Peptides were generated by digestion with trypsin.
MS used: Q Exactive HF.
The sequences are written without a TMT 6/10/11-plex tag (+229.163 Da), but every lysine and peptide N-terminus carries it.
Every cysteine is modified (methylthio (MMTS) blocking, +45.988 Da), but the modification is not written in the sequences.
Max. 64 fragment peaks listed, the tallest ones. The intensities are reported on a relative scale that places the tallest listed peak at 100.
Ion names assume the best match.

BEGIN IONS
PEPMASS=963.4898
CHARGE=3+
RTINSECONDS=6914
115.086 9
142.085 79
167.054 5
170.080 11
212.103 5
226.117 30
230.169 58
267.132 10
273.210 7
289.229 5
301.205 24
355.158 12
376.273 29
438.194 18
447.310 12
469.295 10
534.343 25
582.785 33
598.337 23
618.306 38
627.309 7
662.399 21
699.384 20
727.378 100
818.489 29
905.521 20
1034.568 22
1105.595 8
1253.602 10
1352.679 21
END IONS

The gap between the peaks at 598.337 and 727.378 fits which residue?
Spacing 129.041 -> glutamate (E), residue mass 129.043.

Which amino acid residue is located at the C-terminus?
Lysine (K)

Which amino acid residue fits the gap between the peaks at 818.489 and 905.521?
They sit 87.032 apart, and that matches serine (S) (residue mass 87.032).

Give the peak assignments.
376.273 y1 +K, 447.310 y2 +A, 534.343 y3 +S, 662.399 y4 +Q, 818.489 y6 +GV, 905.521 y7 +S, 1034.568 y8 +E, 1105.595 y9 +A, 301.205 b1 +A, 469.295 b3 +PA, 598.337 b4 +E, 727.378 b5 +E, 1253.602 b10, 1352.679 b11 +V, 273.210 a1, 699.384 a5, 226.117 int PQ, 355.158 int EPQ, 230.169 cleaved tag

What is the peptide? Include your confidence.
APAEEPQETAVASDGTAESGVQSAK (confidence 0.90)